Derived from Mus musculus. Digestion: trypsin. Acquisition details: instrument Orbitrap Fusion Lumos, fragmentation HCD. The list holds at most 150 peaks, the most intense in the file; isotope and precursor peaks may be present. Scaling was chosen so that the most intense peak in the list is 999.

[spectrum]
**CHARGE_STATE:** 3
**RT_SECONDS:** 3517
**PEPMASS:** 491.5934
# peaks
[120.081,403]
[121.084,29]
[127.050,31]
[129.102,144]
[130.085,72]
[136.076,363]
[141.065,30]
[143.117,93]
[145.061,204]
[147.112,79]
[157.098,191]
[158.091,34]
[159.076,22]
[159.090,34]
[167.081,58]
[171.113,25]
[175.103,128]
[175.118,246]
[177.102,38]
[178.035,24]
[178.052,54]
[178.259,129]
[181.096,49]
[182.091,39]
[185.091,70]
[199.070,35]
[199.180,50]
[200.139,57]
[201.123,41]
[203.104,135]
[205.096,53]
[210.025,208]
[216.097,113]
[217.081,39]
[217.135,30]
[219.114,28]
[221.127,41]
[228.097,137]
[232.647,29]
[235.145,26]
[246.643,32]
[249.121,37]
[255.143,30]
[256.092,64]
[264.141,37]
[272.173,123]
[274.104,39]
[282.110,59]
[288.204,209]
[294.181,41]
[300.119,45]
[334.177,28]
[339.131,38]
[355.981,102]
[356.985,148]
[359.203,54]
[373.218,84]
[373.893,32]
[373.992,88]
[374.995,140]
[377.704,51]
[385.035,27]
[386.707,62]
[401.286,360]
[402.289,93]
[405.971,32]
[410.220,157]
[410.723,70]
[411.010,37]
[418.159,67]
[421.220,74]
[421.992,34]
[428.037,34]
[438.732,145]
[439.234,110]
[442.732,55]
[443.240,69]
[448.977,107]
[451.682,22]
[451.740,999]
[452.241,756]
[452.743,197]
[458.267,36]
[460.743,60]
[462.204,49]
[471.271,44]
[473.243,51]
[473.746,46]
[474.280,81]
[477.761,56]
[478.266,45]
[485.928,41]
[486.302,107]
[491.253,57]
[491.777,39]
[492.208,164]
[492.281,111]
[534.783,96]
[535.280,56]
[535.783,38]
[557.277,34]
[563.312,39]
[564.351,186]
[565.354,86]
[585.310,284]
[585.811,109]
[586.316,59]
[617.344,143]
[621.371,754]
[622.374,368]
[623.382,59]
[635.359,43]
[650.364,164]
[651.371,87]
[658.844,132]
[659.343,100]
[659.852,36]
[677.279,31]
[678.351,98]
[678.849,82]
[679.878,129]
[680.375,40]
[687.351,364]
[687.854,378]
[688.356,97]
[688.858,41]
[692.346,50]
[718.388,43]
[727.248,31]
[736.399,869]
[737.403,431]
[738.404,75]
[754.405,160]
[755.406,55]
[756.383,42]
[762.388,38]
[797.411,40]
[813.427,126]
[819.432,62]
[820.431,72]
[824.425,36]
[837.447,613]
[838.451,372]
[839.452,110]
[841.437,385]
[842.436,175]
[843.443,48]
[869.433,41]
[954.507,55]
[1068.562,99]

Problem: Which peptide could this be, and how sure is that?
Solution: {"VGFTNISHMLTPR": "very strong"}

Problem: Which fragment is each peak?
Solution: 175.118: y1 | 272.173: y2 | 373.218: y3 | 486.302: y4 | 617.344: y5 | 754.405: y6 | 377.704: y6(2+) | 841.437: y7 | 421.220: y7(2+) | 954.507: y8 | 477.761: y8(2+) | 1068.562: y9 | 534.783: y9(2+) | 585.310: y10(2+) | 658.844: y11(2+) | 687.351: y12(2+) | 157.098: b2 | 158.091: y1-NH3 | 255.143: y2-NH3 | 235.145: y4-NH3(2+) | 736.399: y6-H2O | 678.351: y12-H2O(2+) | 129.102: a2 | 120.081: immonium F | 121.084: immonium F isotope | 478.266: y8(2+) isotope | 535.280: y9(2+) isotope | 535.783: y9(2+) 2nd isotope | 585.811: y10(2+) isotope | 586.316: y10(2+) 2nd isotope | 659.343: y11(2+) isotope | 678.849: y12-H2O(2+) isotope | 687.854: y12(2+) isotope | 688.356: y12(2+) 2nd isotope | 688.858: y12(2+) 3rd isotope | 737.403: y6-H2O isotope | 738.404: y6-H2O 2nd isotope | 755.406: y6 isotope | 842.436: y7 isotope | 843.443: y7 2nd isotope